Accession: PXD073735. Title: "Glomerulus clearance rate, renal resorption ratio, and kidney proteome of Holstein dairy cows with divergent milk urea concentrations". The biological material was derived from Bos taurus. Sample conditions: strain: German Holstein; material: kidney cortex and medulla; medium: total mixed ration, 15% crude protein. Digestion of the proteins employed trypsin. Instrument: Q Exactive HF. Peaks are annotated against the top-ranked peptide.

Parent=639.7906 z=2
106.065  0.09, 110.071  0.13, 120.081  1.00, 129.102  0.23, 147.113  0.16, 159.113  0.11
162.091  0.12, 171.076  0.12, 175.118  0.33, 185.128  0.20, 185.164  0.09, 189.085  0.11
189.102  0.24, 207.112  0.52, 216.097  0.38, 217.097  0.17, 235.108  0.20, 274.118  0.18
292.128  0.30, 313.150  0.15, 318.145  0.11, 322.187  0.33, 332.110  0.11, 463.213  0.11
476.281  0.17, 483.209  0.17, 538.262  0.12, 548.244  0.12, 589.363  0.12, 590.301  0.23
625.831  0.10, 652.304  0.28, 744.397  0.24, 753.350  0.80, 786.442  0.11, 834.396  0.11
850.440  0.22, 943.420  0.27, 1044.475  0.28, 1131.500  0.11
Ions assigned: 175.118 -> y1 | 322.187 -> y2 | 538.262 -> y4 | 652.304 -> y5 | 753.350 -> y6 | 943.420 -> y7 | 1044.475 -> y8 | 1131.500 -> y9 | 235.108 -> b2 | 463.213 -> y7-H2O++ | 217.097 -> b2-H2O | 318.145 -> b3-H2O | 207.112 -> a2 | 171.076 -> ST-H2O internal | 189.085 -> ST internal | 216.097 -> TN internal | 274.118 -> TW[+3.9949]-H2O internal | 292.128 -> TW[+3.9949] internal | 120.081 -> F immonium
Ranking:
1. FSTW[+3.9949]TNSEFR | 0.90
Error: -0.8 ppm | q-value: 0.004 | Protein match: Epoxide hydrolase 1 (EPHX1, A0A3Q1M9R4) | Residues: 387-396 | Taxon: Bos taurus | Precursor neutral mass: 1277.567 Da | Order not fixed by the main ion series: S7-E8